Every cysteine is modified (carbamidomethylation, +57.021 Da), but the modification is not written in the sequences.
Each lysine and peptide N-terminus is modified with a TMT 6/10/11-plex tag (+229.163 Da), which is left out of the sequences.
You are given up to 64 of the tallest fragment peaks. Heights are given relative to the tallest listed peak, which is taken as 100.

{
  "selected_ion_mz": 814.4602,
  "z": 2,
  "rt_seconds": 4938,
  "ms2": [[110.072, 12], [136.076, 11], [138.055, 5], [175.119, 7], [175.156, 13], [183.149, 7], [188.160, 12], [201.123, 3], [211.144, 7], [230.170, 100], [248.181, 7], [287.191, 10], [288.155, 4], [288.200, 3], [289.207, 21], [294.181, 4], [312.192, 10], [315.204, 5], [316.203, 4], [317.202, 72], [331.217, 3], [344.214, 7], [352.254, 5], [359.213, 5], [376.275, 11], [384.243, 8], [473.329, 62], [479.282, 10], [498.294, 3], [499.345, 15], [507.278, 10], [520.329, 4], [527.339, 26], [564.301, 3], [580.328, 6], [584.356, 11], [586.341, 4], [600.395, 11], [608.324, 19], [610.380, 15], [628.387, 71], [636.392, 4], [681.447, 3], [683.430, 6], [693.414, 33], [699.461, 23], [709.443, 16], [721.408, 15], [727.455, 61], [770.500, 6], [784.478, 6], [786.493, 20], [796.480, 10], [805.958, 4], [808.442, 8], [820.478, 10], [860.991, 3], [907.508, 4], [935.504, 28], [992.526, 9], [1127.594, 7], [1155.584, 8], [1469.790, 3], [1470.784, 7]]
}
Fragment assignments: {"y1 +K": 376.275, "y2 +P": 473.329, "y3 +Y": 636.392, "y4 +G": 693.414, "y5 +D": 808.442, "y6 +V": 907.508, "b1 +G": 287.191, "b2 +G": 344.214, "b3 +Y": 507.278, "b4 +T": 608.324, "b5 +L": 721.408, "b6 +V": 820.478, "b7 +D": 935.504, "b8 +G": 992.526, "b9 +Y": 1155.584, "a3": 479.282, "a4": 580.328, "a9": 1127.594, "imm(Y)": 136.076, "intact tag": 230.170}
Peptide: GGYTLVDGYPK [99%]
Modified residues: only the fixed ones
Molecular formula: C70[13C]8H120N14[15N]2O21
Theoretical neutral mass: 1626.9023 Da
Precursor mass error: +2.2 ppm
Bonds covered: 10 of 10
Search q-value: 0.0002
Precursor neutral mass: 1626.906 Da
Residues whose order the peaks leave open: none

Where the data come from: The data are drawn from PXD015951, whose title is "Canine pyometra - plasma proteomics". Taxonomy: Canis lupus familiaris. The sample: material: blood plasma. Proteins were digested with trypsin. The measurements were made on Q Exactive Plus.